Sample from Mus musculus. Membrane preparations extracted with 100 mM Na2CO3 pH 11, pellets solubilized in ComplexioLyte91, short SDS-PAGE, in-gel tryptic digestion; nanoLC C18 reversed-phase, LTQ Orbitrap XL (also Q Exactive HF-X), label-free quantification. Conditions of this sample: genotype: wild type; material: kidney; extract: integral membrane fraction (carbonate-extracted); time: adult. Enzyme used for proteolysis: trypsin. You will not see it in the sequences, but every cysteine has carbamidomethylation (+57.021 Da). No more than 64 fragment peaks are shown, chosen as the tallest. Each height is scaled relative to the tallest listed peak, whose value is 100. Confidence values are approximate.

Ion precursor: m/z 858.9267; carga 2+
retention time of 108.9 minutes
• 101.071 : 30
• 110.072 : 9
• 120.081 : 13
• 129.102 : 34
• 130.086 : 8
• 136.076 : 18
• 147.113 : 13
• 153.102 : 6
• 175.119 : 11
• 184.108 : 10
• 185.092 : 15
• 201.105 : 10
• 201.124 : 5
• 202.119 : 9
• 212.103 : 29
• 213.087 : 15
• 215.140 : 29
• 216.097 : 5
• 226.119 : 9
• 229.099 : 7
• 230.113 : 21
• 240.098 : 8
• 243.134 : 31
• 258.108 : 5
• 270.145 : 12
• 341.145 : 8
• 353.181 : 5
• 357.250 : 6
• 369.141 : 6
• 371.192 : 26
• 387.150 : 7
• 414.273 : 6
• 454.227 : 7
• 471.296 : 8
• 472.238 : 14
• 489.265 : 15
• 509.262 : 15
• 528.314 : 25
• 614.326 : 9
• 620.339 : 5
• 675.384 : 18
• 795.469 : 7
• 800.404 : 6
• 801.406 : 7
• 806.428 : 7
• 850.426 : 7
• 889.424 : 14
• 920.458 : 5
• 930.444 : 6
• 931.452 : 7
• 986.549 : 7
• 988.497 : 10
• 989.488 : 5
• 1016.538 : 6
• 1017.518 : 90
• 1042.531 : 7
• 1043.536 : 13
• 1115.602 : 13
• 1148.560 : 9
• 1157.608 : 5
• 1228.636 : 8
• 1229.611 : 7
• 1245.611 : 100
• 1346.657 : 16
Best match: LEQTPMPNMFGGGPLK
Match confidence: 99%
Mods: none; Formula: C76H121N19O22S2; Calculated mass: 1715.8375 Da; Precursor error: +0.8 ppm; Cleavages seen: 13 of 15; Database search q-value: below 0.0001; From protein: N-fatty-acyl-amino acid synthase/hydrolase PM20D1 (Pm20d1, Q8C165); Position in protein: 278-293
Peak annotations:
• 101.071 : 30 = imm(Q)
• 110.072 : 9 = ?
• 120.081 : 13 = imm(F)
• 129.102 : 34 = y1-H2O
• 130.086 : 8 = y1-NH3
• 136.076 : 18 = ?
• 147.113 : 13 = y1
• 153.102 : 6 = ?
• 175.119 : 11 = ?
• 184.108 : 10 = internal-PN-CO
• 185.092 : 15 = ?
• 201.105 : 10 = internal-PM-CO
• 201.124 : 5 = ?
• 202.119 : 9 = internal-QT-CO
• 212.103 : 29 = internal-PN
• 213.087 : 15 = ?
• 215.140 : 29 = a2
• 216.097 : 5 = ?
• 226.119 : 9 = ?
• 229.099 : 7 = internal-PM
• 230.113 : 21 = internal-QT
• 240.098 : 8 = internal-EQ-H2O
• 243.134 : 31 = b2
• 258.108 : 5 = internal-EQ
• 270.145 : 12 = ?
• 341.145 : 8 = ?
• 353.181 : 5 = b3-H2O
• 357.250 : 6 = y3
• 369.141 : 6 = ?
• 371.192 : 26 = b3
• 387.150 : 7 = ?
• 414.273 : 6 = y4
• 454.227 : 7 = b4-H2O
• 471.296 : 8 = y5
• 472.238 : 14 = b4
• 489.265 : 15 = ?
• 509.262 : 15 = y10 2+
• 528.314 : 25 = y6
• 614.326 : 9 = ?
• 620.339 : 5 = ?
• 675.384 : 18 = y7
• 795.469 : 7 = ?
• 800.404 : 6 = ?
• 801.406 : 7 = ?
• 806.428 : 7 = y8
• 850.426 : 7 = ?
• 889.424 : 14 = ?
• 920.458 : 5 = y9
• 930.444 : 6 = ?
• 931.452 : 7 = ?
• 986.549 : 7 = ?
• 988.497 : 10 = ?
• 989.488 : 5 = ?
• 1016.538 : 6 = ?
• 1017.518 : 90 = y10
• 1042.531 : 7 = ?
• 1043.536 : 13 = ?
• 1115.602 : 13 = ?
• 1148.560 : 9 = y11
• 1157.608 : 5 = ?
• 1228.636 : 8 = ?
• 1229.611 : 7 = ?
• 1245.611 : 100 = y12
• 1346.657 : 16 = y13